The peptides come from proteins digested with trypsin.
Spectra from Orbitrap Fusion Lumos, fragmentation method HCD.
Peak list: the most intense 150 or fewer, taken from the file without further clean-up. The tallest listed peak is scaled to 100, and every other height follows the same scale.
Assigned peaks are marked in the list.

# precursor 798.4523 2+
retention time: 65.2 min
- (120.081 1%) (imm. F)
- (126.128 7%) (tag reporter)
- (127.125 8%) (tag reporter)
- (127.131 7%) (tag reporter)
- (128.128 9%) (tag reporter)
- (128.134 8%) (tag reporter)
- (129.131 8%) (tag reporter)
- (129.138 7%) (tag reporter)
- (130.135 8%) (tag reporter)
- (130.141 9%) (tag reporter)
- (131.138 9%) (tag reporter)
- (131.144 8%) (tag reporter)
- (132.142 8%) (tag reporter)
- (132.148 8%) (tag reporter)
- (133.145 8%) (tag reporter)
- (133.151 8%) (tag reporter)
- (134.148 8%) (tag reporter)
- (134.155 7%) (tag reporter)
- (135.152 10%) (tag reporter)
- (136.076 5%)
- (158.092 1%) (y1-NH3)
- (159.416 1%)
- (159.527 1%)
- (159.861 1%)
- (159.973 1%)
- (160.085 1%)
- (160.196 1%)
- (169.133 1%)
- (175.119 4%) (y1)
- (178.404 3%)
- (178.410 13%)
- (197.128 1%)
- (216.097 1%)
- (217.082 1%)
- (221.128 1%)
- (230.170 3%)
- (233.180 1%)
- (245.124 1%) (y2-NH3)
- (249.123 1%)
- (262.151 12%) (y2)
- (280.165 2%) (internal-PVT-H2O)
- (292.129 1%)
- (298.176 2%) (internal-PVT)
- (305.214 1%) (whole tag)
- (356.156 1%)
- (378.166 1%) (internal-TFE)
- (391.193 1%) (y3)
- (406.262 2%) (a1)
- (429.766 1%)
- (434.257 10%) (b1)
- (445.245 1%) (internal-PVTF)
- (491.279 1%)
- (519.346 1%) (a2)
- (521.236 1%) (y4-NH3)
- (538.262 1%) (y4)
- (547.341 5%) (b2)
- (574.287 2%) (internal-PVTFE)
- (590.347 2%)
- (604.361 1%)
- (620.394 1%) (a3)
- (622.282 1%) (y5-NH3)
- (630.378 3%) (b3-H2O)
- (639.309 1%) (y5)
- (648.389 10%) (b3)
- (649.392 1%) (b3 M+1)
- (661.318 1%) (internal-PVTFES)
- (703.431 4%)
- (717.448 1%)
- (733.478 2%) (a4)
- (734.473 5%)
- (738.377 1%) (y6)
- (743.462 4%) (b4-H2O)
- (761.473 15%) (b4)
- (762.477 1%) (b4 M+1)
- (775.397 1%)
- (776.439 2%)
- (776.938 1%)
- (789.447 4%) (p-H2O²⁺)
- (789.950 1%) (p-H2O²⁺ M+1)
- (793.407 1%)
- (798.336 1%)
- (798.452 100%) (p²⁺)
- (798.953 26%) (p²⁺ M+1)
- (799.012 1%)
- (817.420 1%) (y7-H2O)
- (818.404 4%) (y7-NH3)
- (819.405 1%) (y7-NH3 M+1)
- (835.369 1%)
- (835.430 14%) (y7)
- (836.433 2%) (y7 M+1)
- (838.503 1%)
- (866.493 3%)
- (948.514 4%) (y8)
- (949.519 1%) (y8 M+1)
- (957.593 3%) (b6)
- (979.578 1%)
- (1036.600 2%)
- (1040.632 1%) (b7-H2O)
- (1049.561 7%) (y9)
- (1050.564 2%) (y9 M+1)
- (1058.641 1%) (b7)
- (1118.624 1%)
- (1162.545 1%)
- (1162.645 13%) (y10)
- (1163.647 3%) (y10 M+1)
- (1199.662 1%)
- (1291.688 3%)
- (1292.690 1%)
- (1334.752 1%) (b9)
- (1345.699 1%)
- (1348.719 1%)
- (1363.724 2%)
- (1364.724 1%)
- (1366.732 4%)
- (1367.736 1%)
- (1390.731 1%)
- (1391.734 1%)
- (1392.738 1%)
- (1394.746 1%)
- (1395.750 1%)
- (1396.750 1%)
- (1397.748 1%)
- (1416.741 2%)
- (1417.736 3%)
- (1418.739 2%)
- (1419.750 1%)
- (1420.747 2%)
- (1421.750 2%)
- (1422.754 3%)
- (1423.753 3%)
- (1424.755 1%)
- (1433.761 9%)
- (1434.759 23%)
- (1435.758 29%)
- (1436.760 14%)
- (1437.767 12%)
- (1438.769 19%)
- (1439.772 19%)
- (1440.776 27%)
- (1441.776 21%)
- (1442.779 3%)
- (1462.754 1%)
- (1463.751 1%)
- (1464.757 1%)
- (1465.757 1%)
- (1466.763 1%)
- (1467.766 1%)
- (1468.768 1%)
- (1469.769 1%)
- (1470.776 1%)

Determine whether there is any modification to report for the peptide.
Yes. What should be reported: a TMTpro tag on the N-terminus.

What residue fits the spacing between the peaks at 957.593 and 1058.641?
A difference of 101.048 is observed; it matches threonine (T), residue mass 101.048.

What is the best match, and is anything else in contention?
[TMTpro]-EITIPVTFESR (0.99)

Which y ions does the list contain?
y1, y2, y3, y4, y5, y6, y7, y8, y9 and y10.